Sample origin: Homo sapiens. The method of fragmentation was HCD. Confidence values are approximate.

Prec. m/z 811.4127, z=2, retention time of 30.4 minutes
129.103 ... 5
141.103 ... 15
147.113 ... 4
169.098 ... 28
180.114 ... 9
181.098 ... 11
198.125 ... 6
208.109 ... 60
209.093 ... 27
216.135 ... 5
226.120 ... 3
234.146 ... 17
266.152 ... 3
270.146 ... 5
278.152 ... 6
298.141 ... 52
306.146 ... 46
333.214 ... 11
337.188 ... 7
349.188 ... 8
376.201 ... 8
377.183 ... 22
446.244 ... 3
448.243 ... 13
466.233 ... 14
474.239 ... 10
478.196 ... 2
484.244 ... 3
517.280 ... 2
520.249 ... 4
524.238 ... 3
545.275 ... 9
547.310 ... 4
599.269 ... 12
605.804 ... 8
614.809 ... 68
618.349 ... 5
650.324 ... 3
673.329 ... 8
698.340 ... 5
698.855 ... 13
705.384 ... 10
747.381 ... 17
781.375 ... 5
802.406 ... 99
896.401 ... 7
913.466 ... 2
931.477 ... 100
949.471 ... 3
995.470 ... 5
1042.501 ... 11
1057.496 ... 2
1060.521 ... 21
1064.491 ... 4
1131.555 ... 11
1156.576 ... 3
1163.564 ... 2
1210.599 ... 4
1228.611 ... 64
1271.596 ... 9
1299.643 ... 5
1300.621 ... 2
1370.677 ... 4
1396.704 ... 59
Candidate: QPPAPAEPESAVDVSK
Confidence: 99%
Elemental formula: C70H112N18O26
Explained intensity: 92%
Source protein: E3 ubiquitin-protein ligase RNF25 (RNF25, Q96BH1)
Location: 267-282
Organism: Homo sapiens
Precursor neutral mass: 1620.811 Da
Order taken from the database: P8-E9
Marked peaks:
129.103 ... 5 = y1-H2O
141.103 ... 15 = int. PA-CO
147.113 ... 4 = y1
169.098 ... 28 = int. PA
180.114 ... 9 = n/a
181.098 ... 11 = n/a
198.125 ... 6 = a2
208.109 ... 60 = b2-H2O
209.093 ... 27 = b2-NH3
216.135 ... 5 = y2-H2O
226.120 ... 3 = b2
234.146 ... 17 = y2
266.152 ... 3 = int. PPA
270.146 ... 5 = n/a
278.152 ... 6 = n/a
298.141 ... 52 = int. PAE
306.146 ... 46 = b3-NH3
333.214 ... 11 = y3
337.188 ... 7 = int. PAPA
349.188 ... 8 = n/a
376.201 ... 8 = b4-H2O
377.183 ... 22 = b4-NH3
446.244 ... 3 = n/a
448.243 ... 13 = y4
466.233 ... 14 = int. PAPAE
474.239 ... 10 = b5-NH3
478.196 ... 2 = n/a
484.244 ... 3 = int. PESAV
517.280 ... 2 = n/a
520.249 ... 4 = n/a
524.238 ... 3 = int. PAEPE
545.275 ... 9 = b6-NH3
547.310 ... 4 = y5
599.269 ... 12 = int. PESAVD
605.804 ... 8 = y12-H2O++
614.809 ... 68 = y12++
618.349 ... 5 = y6
650.324 ... 3 = y13++
673.329 ... 8 = b7-H2O
698.340 ... 5 = n/a
698.855 ... 13 = y14++
705.384 ... 10 = y7
747.381 ... 17 = y15++
781.375 ... 5 = n/a
802.406 ... 99 = precursor-H2O++
896.401 ... 7 = n/a
913.466 ... 2 = y9-H2O
931.477 ... 100 = y9
949.471 ... 3 = n/a
995.470 ... 5 = n/a
1042.501 ... 11 = y10-H2O
1057.496 ... 2 = b11-H2O
1060.521 ... 21 = y10
1064.491 ... 4 = n/a
1131.555 ... 11 = y11
1156.576 ... 3 = b12-H2O
1163.564 ... 2 = n/a
1210.599 ... 4 = y12-H2O
1228.611 ... 64 = y12
1271.596 ... 9 = b13-H2O
1299.643 ... 5 = y13
1300.621 ... 2 = n/a
1370.677 ... 4 = b14-H2O
1396.704 ... 59 = y14